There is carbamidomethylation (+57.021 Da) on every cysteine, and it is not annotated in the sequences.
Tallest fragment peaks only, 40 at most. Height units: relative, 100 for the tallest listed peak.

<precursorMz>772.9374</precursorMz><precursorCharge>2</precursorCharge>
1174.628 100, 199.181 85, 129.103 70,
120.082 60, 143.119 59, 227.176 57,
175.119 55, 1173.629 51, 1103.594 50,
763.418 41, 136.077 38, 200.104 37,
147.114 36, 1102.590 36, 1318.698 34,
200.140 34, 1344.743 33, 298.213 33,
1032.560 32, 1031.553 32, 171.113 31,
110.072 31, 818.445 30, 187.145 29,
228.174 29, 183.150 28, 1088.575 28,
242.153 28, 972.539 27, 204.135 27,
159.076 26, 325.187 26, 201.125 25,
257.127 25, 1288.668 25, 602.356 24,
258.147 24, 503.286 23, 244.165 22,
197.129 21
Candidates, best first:
* IIAFQEQIVAEVGK [99%]
Formula: C71H117N17O21; Calculated mass: 1543.8610 Da; Precursor error: -0.5 ppm; Explained intensity: 32%; Bonds covered: 7 of 13; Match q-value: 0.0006; Order taken from the database: F4-Q5, E6-I8, A10-V12
Marked peaks:
1174.628 100 = unassigned, 199.181 85 = a2, 129.103 70 = y1-H2O,
120.082 60 = imm(F), 143.119 59 = unassigned, 227.176 57 = b2,
175.119 55 = unassigned, 1173.629 51 = unassigned, 1103.594 50 = unassigned,
763.418 41 = unassigned, 136.077 38 = unassigned, 200.104 37 = unassigned,
147.114 36 = y1, 1102.590 36 = unassigned, 1318.698 34 = y12,
200.140 34 = unassigned, 1344.743 33 = unassigned, 298.213 33 = b3,
1032.560 32 = unassigned, 1031.553 32 = unassigned, 171.113 31 = unassigned,
110.072 31 = unassigned, 818.445 30 = unassigned, 187.145 29 = unassigned,
228.174 29 = unassigned, 183.150 28 = unassigned, 1088.575 28 = unassigned,
242.153 28 = unassigned, 972.539 27 = y9, 204.135 27 = y2,
159.076 26 = unassigned, 325.187 26 = unassigned, 201.125 25 = unassigned,
257.127 25 = unassigned, 1288.668 25 = unassigned, 602.356 24 = y6,
258.147 24 = unassigned, 503.286 23 = y5, 244.165 22 = unassigned,
197.129 21 = unassigned

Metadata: Peptides were produced with trypsin as the protease. Note that the data were acquired on Q Exactive HF with HCD fragmentation.